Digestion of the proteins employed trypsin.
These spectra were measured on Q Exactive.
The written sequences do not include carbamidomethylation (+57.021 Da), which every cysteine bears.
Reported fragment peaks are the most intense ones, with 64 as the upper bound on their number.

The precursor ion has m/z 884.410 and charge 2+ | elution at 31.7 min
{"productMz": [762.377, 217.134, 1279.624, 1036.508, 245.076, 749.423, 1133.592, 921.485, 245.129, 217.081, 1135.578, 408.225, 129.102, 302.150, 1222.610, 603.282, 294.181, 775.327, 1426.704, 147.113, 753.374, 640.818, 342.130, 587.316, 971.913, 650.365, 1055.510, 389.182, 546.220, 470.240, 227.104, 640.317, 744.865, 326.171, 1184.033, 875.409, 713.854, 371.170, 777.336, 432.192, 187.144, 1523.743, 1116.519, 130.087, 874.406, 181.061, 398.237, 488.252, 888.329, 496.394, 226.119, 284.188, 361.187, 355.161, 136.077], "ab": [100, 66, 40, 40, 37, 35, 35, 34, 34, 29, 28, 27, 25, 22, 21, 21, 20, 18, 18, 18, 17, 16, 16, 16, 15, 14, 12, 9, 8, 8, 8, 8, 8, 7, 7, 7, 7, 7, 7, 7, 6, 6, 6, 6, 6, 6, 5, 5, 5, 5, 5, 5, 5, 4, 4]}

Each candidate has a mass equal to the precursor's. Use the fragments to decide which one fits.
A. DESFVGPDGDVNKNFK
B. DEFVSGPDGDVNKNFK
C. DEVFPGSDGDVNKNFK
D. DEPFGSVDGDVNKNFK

(D)

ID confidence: 99%
Fragment assignments:
* 129.102 = y1-18
* 130.087 = y1-17
* 147.113 = y1
* 217.081 = a2
* 217.134 = int. PF-28
* 227.104 = int. EP
* 245.076 = b2
* 245.129 = int. PF
* 294.181 = y2
* 302.150 = int. PFG
* 342.130 = b3
* 389.182 = int. PFGS
* 408.225 = y3
* 488.252 = int. PFGSV
* 546.220 = b5
* 603.282 = int. PFGSVD
* 640.317 = y12(2+)
* 650.365 = y5
* 713.854 = y13(2+)
* 749.423 = y6
* 753.374 = y14-18(2+)
* 762.377 = y14(2+)
* 875.409 = prec-18(2+)
* 921.485 = y8
* 1036.508 = y9
* 1135.578 = y10
* 1222.610 = y11
* 1279.624 = y12
* 1426.704 = y13
* 1523.743 = y14